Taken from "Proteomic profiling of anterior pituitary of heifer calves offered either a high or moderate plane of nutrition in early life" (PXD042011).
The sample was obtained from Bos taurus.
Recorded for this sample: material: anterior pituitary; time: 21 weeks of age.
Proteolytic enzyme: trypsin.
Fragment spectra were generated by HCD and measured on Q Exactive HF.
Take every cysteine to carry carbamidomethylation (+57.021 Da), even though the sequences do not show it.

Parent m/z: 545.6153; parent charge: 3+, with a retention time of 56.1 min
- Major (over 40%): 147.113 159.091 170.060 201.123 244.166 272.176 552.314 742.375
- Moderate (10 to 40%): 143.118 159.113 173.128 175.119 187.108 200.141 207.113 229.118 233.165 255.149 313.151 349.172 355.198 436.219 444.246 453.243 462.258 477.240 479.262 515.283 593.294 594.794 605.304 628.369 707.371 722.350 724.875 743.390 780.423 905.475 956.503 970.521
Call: VSFLTMTLHQGGSTR
ID confidence: strong, 90%
Intensity explained: 18%
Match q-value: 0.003
Source protein: Phosphatidylinositol-glycan-specific phospholipase D (GPLD1, P80109)
Residues: 678-692
Protein's organism: Bos taurus
Precursor neutral mass: 1633.824 Da
Stretches of unproven order: V1-S2, F3-L4, T5-M6, T7-H9, G11-T14
Ion assignments: 175.119 (y1) | 724.875 (y13²⁺) | 159.113 (a2) | 477.240 (y5) | 187.108 (b2) | 594.794 (y11²⁺) | 605.304 (y6) | 956.503 (y9) | 722.350 (b14-NH3²⁺)